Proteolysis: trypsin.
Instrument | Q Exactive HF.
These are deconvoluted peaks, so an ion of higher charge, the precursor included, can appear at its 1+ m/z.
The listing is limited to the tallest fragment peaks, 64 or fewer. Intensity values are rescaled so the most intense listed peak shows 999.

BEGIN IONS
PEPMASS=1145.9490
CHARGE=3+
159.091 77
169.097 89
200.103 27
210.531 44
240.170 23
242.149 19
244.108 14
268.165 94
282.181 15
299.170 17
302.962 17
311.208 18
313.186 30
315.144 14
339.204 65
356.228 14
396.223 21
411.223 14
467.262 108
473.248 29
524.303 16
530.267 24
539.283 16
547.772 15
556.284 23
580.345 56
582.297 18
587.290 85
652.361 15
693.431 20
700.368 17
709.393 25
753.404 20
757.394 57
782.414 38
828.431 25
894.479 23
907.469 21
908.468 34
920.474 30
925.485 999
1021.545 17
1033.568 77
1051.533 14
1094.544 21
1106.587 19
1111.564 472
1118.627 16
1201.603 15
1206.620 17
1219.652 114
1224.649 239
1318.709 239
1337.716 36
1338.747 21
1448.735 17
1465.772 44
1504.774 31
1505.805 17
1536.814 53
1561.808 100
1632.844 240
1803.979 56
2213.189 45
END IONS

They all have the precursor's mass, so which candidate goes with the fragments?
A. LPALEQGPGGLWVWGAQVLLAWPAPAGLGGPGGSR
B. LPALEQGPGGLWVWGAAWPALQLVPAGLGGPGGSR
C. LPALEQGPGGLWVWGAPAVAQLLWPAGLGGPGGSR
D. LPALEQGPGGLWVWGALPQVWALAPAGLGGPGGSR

C - LPALEQGPGGLWVWGAPAVAQLLWPAGLGGPGGSR. Per candidate, the matched b and y ions number 19 for A, 19 for B, 25 for C and 20 for D.

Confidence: 0.99
Annotation: y5 = 473.25 | y6 = 530.27 | y7 = 587.29 | y8 = 700.37 | y9 = 757.39 | y10 = 828.43 | y11 = 925.49 | y12 = 1111.56 | y12^2 = 556.28 | y13 = 1224.65 | y14 = 1337.72 | y15 = 1465.77 | y16 = 1536.81 | y19 = 1803.98 | b3 = 282.18 | b5 = 524.30 | b6 = 652.36 | b7 = 709.39 | b10 = 920.47 | b11 = 1033.57 | b12 = 1219.65 | b13 = 1318.71 | b14 = 1504.77 | b15 = 1561.81 | b16 = 1632.84 | y11-H2O = 907.47 | y11-NH3 = 908.47 | y12-NH3 = 1094.54 | y12-NH3^2 = 547.77 | y13-H2O = 1206.62 | int. PA = 169.10 | int. AQ = 200.10 | int. QL = 242.15 | int. WG = 244.11 | int. PAV = 268.17 | int. VAQ = 299.17 | int. AQL = 313.19 | int. WGA = 315.14 | int. APAV = 339.20 | int. PAGLG = 396.22 | int. PALE = 411.22 | int. PAVAQ = 467.26 | int. PALEQ = 539.28 | int. PAVAQL = 580.35 | immonium W = 159.09